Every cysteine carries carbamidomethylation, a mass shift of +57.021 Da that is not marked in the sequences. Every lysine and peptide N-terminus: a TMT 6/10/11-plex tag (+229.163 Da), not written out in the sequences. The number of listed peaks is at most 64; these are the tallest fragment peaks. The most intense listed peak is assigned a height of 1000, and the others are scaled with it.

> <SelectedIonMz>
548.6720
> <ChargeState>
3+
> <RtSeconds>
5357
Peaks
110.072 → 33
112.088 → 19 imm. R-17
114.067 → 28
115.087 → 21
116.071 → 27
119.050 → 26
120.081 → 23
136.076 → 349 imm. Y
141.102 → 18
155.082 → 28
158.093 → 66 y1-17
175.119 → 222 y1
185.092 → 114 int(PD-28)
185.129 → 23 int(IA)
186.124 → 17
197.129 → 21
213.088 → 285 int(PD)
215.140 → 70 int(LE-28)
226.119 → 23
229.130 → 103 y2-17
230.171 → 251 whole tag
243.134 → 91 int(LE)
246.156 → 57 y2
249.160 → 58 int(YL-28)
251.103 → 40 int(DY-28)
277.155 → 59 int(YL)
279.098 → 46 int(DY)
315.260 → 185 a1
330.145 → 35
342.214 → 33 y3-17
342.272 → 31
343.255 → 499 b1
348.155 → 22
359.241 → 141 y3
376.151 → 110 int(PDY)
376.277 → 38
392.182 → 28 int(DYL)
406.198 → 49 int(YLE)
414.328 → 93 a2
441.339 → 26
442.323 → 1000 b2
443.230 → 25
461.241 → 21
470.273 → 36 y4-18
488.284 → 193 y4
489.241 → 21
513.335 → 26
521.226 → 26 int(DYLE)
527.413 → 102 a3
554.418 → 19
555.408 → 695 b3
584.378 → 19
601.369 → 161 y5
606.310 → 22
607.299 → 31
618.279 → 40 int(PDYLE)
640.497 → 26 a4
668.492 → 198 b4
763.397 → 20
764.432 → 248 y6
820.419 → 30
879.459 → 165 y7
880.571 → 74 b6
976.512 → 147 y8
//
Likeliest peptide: IVILPDYLEIAR (prob. 99%)
Modifications: only the fixed ones
Elemental formula: C75[13C]4H131N16[15N]O20
Monoisotopic mass: 1642.9861 Da
Mass error: +4.9 ppm
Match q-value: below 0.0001
Species: Mus musculus
Neutral mass: 1642.994 Da
Stretches of unproven order: none

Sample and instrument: Organism of origin: Mus musculus. Recorded for this sample: material: skeletal muscle. Proteins were subjected to digestion with trypsin. The spectra were recorded on Q Exactive HF.